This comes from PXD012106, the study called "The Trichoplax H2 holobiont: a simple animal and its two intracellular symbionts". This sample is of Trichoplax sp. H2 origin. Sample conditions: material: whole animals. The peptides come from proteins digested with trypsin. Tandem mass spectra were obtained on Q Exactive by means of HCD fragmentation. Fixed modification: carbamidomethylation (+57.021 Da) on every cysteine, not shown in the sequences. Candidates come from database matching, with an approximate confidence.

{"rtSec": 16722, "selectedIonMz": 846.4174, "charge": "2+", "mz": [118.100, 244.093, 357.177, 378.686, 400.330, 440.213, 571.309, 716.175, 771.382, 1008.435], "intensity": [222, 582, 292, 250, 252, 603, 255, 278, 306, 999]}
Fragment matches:
* 1008.435 = y(11)
* 244.093 = b(3)
* 357.177 = b(4)
* 571.309 = b(6)
* 440.213 = b(5)-H2O
Possible peptides: {"N[Deamidated]GAITIIGGGDTATCAAK": "60%"}
Neutral mass: 1690.820 Da